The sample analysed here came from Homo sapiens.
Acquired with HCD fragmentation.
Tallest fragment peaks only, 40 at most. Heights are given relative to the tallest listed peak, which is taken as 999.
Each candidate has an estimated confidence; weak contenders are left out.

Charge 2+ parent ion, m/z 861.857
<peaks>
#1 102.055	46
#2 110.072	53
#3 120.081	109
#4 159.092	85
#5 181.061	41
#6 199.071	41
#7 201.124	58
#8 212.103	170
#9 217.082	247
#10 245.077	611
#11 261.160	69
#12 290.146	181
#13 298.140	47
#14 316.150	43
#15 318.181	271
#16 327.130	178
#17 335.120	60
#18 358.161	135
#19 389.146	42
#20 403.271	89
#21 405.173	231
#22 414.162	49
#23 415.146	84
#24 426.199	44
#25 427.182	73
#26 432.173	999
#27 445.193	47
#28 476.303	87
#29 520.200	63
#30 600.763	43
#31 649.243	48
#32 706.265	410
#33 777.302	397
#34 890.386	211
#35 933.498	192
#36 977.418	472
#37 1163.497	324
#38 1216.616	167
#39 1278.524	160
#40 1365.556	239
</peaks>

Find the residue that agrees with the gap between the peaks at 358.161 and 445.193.
The gap comes to 87.032. The residue that fits is serine (S), residue mass 87.032.

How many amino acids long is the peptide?
It contains 15 residues.

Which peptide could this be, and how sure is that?
DELSDWSLAGEDDRD 0.99

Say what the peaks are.
102.055,immonium E
159.092,immonium W
201.124,LS internal
217.082,a2
245.077,b2
290.146,y2
298.140,LSD-H2O internal
316.150,LSD internal
358.161,b3
389.146,SDW internal
405.173,y3
427.182,b4-H2O
445.193,b4
520.200,y4
649.243,y5
706.265,y6
777.302,y7
890.386,y8
977.418,y9
1163.497,y10
1278.524,y11
1365.556,y12

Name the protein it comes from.
RNA-binding protein FXR1 (FXR1, P51114), residues 417 to 431.

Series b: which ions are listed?
b2, b3 and b4.